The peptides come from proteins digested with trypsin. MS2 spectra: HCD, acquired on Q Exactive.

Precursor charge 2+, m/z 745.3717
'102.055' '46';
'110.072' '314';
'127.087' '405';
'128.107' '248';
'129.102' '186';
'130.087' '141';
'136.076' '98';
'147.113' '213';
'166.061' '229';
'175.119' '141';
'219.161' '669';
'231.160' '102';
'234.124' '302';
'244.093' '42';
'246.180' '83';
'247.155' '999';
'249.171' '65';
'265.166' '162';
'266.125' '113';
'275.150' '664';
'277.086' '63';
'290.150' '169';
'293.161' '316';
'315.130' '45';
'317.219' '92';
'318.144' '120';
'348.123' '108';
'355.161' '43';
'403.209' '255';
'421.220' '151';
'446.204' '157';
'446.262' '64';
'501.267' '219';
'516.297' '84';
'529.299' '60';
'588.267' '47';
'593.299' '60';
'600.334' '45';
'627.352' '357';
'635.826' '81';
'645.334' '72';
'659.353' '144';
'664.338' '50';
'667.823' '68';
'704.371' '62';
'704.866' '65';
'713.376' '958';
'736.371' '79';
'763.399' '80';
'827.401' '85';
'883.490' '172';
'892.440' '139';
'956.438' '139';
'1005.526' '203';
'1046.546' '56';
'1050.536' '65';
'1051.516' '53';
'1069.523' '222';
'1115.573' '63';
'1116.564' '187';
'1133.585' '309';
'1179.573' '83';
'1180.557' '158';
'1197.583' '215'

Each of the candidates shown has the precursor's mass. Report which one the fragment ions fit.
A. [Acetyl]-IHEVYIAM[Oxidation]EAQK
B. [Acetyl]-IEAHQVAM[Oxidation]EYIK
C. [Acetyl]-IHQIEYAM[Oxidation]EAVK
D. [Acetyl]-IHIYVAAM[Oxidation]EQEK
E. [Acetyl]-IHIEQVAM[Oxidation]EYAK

Candidate C: [Acetyl]-IHQIEYAM[Oxidation]EAVK. Matched b and y ions by option: 4 for A, 2 for B, 13 for C, 4 for D and 5 for E.

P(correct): 0.85
Peaks accounted for: 147.11 is y1, 246.18 is y2, 317.22 is y3, 446.26 is y4, 593.30 is y5, 664.34 is y6, 827.40 is y7, 956.44 is y8, 1069.52 is y9, 1197.58 is y10, 667.82 is y11(2+), 293.16 is b2, 421.22 is b3, 129.10 is y1-H2O, 130.09 is y1-NH3, 529.30 is y5-CH4SO, 600.33 is y6-CH4SO, 763.40 is y7-CH4SO, 892.44 is y8-CH4SO, 1005.53 is y9-CH4SO, 1051.52 is y9-H2O, 1133.59 is y10-CH4SO, 1179.57 is y10-H2O, 1180.56 is y10-NH3, 635.83 is y11-CH4SO(2+), 275.15 is b2-H2O, 403.21 is b3-H2O, 516.30 is b4-H2O, 645.33 is b5-H2O, 128.11 is a1, 265.17 is a2, 713.38 is precursor-CH4SO(2+), 736.37 is precursor-H2O(2+), 348.12 is internal AM[Oxidation]E, 102.06 is imm(E), 110.07 is imm(H), 136.08 is imm(Y)